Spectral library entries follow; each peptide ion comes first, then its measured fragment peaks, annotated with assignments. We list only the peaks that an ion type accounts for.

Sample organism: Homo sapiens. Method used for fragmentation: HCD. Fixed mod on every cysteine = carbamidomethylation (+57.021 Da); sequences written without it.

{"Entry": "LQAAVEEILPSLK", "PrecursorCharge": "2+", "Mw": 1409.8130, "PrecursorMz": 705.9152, "data": [[102.055, 8, "imm(E)"], [129.103, 48, "y1-H2O"], [130.087, 24, "y1-NH3"], [147.113, 40, "y1"], [173.129, 6, "internal-SL-CO"], [183.150, 20, "internal-LP-CO"], [201.124, 11, "internal-SL"], [211.144, 11, "internal-LP"], [225.123, 19, "b2-NH3"], [242.150, 100, "b2"], [260.196, 10, "y2"], [313.187, 51, "b3"], [367.197, 6, "b4-NH3"], [384.226, 19, "b4"], [426.270, 6, "y4-H2O"], [444.283, 85, "y4"], [557.365, 17, "y5"], [670.451, 10, "y6"], [799.499, 10, "y7"], [928.533, 52, "y8"], [1027.594, 24, "y9"], [1098.638, 30, "y10"], [1169.681, 61, "y11"]]}
Confidence: 99%

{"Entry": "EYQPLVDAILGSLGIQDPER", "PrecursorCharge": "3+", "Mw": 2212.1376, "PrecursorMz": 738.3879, "data": [[136.076, 7, "imm(Y)"], [143.118, 3, "internal-LG-CO"], [171.113, 4, "internal-LG"], [173.128, 3, "internal-SL-CO"], [175.119, 12, "y1"], [183.149, 7, "internal-PL-CO"], [201.125, 3, "internal-SL"], [211.144, 9, "internal-PL"], [240.134, 8, "internal-LGS-H2O"], [244.093, 3, "internal-QD"], [258.145, 4, "internal-LGS"], [265.118, 12, "a2"], [275.102, 13, "b2-H2O"], [286.139, 3, "internal-VDA"], [292.129, 7, "internal-YQ"], [293.110, 3, "b2"], [300.155, 4, "internal-DAI"], [310.212, 7, "internal-PLV"], [315.167, 3, "internal-GSLG"], [384.188, 6, "y3-NH3"], [399.223, 2, "internal-LVDA"], [401.214, 77, "y3"], [403.162, 21, "b3-H2O"], [413.239, 4, "internal-DAIL"], [421.171, 9, "b3"], [425.240, 20, "internal-PLVD"], [496.276, 17, "internal-PLVDA"], [500.213, 4, "b4-H2O"], [516.241, 14, "y4"], [536.271, 3, "y10²⁺"], [609.361, 13, "internal-PLVDAI"], [613.298, 5, "b5-H2O"], [627.274, 4, "y5-NH3"], [631.307, 3, "b5"], [644.300, 27, "y5"], [712.366, 6, "b6-H2O"], [730.379, 6, "b6"], [757.384, 22, "y6"], [797.378, 3, "y7-NH3"], [814.406, 100, "y7"], [817.403, 2, "a7"], [827.388, 3, "b7-H2O"], [845.405, 4, "b7"], [898.430, 5, "b8-H2O"], [916.441, 19, "b8"], [927.489, 12, "y8"], [1011.514, 3, "b9-H2O"], [1014.520, 14, "y9"], [1029.524, 13, "b9"], [1053.533, 4, "y10-H2O"], [1071.542, 43, "y10"], [1166.620, 4, "y11-H2O"], [1167.609, 2, "y11-NH3"], [1184.627, 15, "y11"], [1297.711, 2, "y12"]]}
Confidence: 99%

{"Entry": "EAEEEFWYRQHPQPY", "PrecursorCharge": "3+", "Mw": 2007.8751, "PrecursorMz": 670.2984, "data": [[102.055, 50, "a1"], [110.071, 16, "imm(H)"], [120.081, 11, "imm(F)"], [136.075, 11, "imm(Y)"], [173.092, 26, "a2"], [183.076, 35, "b2-H2O"], [198.123, 6, "internal-PQ-CO"], [201.087, 10, "b2"], [226.118, 41, "internal-PQ"], [241.082, 28, "internal-EE-H2O"], [259.092, 16, "internal-EE"], [279.133, 100, "y2"], [312.118, 16, "b3-H2O"], [487.218, 6, "y4-NH3"], [504.241, 10, "y4"], [637.805, 12, "y9²⁺"], [711.341, 12, "y10²⁺"], [711.841, 15, "y10²⁺ isotope"], [775.862, 14, "y11²⁺"], [831.373, 6, "y12-H2O²⁺"], [831.880, 10, "y12-H2O²⁺ isotope"], [840.383, 14, "y12²⁺"], [840.885, 18, "y12²⁺ isotope"], [856.878, 9, "b13-H2O²⁺"], [857.369, 6, "b13-NH3²⁺"], [895.900, 9, "y13-H2O²⁺"], [904.904, 11, "y13²⁺"], [905.897, 6, "b14-NH3²⁺"]]}
Confidence: 99%